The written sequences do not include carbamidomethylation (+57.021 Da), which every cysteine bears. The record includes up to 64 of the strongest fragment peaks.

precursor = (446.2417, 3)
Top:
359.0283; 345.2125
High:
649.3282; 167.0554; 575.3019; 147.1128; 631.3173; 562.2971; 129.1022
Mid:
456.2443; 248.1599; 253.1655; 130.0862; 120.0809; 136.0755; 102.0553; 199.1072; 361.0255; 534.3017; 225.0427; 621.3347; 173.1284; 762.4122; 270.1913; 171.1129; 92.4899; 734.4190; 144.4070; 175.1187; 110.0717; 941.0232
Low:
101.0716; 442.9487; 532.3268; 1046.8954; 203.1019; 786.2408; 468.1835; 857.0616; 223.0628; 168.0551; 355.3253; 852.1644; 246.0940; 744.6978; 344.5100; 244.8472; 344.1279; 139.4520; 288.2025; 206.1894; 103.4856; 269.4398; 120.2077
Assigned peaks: Imm-E at 102.0553, y1-H2O at 129.1022, y1-NH3 at 130.0862, Imm-Y at 136.0755, y1 at 147.1128, int(PT-CO) at 171.1129, int(PT) at 199.1072, y2 at 248.1599, b2-NH3 at 253.1655, b2 at 270.1913, y3 at 345.2125, y4-H2O at 456.2443, a4 at 534.3017, b4 at 562.2971, y5 at 575.3019, a5 at 621.3347, b5-H2O at 631.3173, b5 at 649.3282, a6 at 734.4190, b6 at 762.4122
Sequences that fit: {"IRYESLTEPTK": "99%"}
PTMs: none
Molecular formula: C59H97N15O20
Theoretical neutral mass: 1335.7034 Da
Precursor error: -0.1 ppm
Share of listed intensity explained: 56%
Backbone bonds with an ion: 7 of 10
Residues the ladder does not order: I1-R2, Y3-E4, T7-E8

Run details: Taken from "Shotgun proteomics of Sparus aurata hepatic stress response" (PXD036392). The analysed material came from Sparus aurata. The protein sample was treated with trypsin for digestion. Mass spectrometer used: Q Exactive.